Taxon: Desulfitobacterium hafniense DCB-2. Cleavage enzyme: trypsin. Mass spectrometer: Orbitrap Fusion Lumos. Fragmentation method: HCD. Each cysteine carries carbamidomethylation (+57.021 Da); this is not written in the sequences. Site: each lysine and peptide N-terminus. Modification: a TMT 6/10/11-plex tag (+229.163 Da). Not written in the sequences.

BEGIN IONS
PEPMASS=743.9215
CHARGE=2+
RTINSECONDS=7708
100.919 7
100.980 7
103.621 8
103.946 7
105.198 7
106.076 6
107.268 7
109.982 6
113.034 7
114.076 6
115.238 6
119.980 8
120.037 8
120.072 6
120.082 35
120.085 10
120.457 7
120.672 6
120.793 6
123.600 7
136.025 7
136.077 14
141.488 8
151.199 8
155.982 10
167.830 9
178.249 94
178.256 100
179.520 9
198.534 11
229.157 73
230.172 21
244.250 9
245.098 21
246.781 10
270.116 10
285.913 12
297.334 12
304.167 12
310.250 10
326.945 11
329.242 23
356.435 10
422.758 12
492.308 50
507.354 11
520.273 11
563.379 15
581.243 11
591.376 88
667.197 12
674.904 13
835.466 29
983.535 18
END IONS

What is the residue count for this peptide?
Residue count: 10.

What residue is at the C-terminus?
The residue is leucine or isoleucine (L/I).

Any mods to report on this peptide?
Yes, the peptide is modified: oxidation on M5.

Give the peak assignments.
229.157 = y2+ +PL, 329.242 = b1+ +V, 492.308 = b2+ +Y, 591.376 = b3+ +V, 835.466 = b5+ +PM(+15.99), 563.379 = a3+, 120.082 = immonium F, 136.077 = immonium Y, 230.172 = tag ion

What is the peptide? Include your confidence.
VYVPM(+15.99)FIYPL
Est. probability: 0.85
Close rivals: VYVP(+15.99)MFIYPL 0.15

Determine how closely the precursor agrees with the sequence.
Calculated m/z: 743.9145; error: +9.4 ppm.